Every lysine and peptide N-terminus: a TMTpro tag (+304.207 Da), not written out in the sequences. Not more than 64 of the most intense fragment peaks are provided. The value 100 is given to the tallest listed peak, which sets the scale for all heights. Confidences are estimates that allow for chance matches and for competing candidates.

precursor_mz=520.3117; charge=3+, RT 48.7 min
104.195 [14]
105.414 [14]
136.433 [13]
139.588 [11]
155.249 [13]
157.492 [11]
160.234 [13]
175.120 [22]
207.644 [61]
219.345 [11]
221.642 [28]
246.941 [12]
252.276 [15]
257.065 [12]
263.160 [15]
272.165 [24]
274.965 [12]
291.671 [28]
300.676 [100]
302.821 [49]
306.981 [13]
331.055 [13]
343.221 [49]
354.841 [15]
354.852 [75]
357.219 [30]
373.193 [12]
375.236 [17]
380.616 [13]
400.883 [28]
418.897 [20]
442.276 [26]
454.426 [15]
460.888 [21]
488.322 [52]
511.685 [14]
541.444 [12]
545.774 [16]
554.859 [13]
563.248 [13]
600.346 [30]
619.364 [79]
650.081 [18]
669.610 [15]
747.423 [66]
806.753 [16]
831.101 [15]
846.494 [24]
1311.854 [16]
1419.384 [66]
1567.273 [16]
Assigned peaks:
y1 175.12
b1++ 221.64
b2-H2O++ 263.16
b2++ 272.17
b3-H2O++ 291.67
b3++ 300.68
b4++ 357.22
int(QML) 373.19
y3 375.24
b1 442.28
y4 488.32
b3 600.35
y5 619.36
y6 747.42
y7 846.49
Candidate peptides: {"HTGLVQMLLSR": 0.99}
Chemical formula: C62[13C]7H120N18[15N]2O18S
Precursor error: +9.4 ppm
Cleavages seen: 9 of 10
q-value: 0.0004
Protein: 2-5A-dependent ribonuclease (Rnasel, Q05921)
Protein positions: 251-261

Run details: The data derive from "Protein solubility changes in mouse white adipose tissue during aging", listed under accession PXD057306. organism=Mus musculus. Experimental condition: run type: fraction series; material: white adipose tissue; fraction: basic pH reverse phase fraction 12. Peptides were generated by digestion with trypsin. Precursors were fragmented using HCD; instrument: Q Exactive HF.